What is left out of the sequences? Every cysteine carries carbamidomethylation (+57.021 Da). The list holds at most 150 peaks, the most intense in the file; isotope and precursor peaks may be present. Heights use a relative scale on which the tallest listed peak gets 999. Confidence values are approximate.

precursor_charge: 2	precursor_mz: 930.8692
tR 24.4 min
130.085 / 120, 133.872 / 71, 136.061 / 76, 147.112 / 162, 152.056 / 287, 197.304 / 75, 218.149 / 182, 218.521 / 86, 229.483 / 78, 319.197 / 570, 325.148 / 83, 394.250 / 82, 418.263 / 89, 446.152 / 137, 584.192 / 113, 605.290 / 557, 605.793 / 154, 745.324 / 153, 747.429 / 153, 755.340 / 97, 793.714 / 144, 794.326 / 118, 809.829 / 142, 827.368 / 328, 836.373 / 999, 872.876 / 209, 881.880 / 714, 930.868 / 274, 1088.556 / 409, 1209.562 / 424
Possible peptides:
- GSEGDCS(ph)PEDKNSVTAK, 99%
PTMs: phosphorylation on S7; Molecular formula: C69H114N21O35PS; Calculated monoisotopic mass: 1859.7245 Da; Mass error: -0.3 ppm; Explained intensity: 43%; Taxon: Homo sapiens; Order not fixed by the main ion series: G1-E3, G4-D5, C6-S7, P8-D10, K11-S13
Labelled peaks: 130.085 y1-NH3; 147.112 y1; 218.149 y2; 319.197 y3; 418.263 y4; 446.152 b5; 745.324 y14-H3PO4++; 747.429 y7; 794.326 y14++; 881.880 prec-H3PO4++; 930.868 prec++; 1088.556 y10

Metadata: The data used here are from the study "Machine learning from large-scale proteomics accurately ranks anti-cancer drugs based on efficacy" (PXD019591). The analysed material came from Homo sapiens. The proteins were cleaved with trypsin. Tandem mass spectra were obtained on Q Exactive Plus.